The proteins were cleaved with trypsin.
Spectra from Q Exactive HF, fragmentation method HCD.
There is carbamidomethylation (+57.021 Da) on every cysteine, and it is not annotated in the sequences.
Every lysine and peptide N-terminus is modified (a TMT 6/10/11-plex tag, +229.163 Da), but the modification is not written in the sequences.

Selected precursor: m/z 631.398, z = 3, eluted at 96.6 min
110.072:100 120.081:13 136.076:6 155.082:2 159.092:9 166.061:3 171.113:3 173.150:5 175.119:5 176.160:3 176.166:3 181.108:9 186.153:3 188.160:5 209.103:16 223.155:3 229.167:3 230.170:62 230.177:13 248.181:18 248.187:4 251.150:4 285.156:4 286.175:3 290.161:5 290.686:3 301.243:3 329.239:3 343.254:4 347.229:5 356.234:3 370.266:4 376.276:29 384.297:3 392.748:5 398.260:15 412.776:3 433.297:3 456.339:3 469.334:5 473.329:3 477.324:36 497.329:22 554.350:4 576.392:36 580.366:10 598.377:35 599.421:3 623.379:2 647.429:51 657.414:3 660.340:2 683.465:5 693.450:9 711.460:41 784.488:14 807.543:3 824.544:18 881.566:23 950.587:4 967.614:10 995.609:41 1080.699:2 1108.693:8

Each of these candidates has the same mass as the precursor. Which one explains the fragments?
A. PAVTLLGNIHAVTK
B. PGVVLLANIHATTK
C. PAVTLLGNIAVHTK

Answer: A

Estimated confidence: high
Identified fragments: y1 (376.276) | y2 (477.324) | y3 (576.392) | y4 (647.429) | y5 (784.488) | y5²⁺ (392.748) | b2 (398.260) | b3 (497.329) | b4 (598.377) | b5 (711.460) | b6 (824.544) | b7 (881.566) | b8 (995.609) | b9 (1108.693) | b10²⁺ (623.379) | b4-H2O (580.366) | b5-H2O (693.450) | a2 (370.266) | a3 (469.334) | a5 (683.465) | a8 (967.614) | a9 (1080.699) | internal AV (171.113) | internal HA-CO (181.108) | internal HA (209.103) | internal IH-CO (223.155) | internal IH (251.150) | internal LGN (285.156) | imm H (110.072) | tag ion (230.170)